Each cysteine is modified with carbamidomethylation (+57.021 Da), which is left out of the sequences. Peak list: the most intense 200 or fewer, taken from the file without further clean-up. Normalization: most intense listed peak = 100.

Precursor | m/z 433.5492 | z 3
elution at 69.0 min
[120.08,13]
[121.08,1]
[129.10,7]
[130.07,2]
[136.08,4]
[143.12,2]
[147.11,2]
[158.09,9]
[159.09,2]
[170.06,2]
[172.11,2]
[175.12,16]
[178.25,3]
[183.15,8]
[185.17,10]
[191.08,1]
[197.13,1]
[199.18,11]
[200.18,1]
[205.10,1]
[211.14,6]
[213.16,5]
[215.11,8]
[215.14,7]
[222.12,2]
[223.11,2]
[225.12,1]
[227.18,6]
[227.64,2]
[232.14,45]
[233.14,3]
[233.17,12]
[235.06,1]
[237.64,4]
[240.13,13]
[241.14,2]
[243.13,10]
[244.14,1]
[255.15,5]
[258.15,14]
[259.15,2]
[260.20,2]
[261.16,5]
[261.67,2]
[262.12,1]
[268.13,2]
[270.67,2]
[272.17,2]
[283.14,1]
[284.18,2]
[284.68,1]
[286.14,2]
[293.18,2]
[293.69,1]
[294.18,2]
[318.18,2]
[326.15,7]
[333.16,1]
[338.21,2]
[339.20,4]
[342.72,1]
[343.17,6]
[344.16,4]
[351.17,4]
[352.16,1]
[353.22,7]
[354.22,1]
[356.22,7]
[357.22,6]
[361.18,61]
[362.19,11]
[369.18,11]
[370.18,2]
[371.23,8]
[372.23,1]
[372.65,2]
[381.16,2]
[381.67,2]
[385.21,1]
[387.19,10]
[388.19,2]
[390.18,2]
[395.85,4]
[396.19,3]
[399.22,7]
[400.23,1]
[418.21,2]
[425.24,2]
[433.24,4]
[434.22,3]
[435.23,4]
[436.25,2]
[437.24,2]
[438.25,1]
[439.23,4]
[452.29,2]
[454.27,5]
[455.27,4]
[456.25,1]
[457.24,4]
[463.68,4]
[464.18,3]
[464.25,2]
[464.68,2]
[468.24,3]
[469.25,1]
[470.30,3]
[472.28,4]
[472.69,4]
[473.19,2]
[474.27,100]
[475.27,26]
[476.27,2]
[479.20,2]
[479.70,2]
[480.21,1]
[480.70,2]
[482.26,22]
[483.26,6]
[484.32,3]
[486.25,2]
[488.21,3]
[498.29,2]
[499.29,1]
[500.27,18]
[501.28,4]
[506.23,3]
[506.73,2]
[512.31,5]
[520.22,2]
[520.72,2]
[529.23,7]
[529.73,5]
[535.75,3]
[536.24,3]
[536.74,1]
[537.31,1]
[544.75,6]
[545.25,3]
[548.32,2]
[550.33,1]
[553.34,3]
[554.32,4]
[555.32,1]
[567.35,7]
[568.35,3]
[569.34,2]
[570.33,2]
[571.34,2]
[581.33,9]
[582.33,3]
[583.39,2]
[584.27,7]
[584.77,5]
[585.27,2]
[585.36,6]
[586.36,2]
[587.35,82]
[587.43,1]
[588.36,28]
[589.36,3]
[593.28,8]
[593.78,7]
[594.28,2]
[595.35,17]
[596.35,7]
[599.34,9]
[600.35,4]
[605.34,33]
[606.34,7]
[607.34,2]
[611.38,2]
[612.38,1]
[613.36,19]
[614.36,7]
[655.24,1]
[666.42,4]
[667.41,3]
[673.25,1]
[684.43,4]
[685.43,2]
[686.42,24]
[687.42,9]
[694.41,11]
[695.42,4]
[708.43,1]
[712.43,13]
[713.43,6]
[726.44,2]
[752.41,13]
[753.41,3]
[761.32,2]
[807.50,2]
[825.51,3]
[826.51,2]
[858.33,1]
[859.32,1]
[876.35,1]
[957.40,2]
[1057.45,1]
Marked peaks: nothing assigned
Peptide: unknown
Precursor neutral mass: 1297.626 Da

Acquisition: Taxonomy: Moorella thermoacetica ATCC 39073. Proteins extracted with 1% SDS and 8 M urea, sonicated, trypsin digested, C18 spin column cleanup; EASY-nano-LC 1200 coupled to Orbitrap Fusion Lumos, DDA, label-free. For digestion, trypsin was used. Instrument used: Orbitrap Fusion Lumos. Fragmentation used: HCD.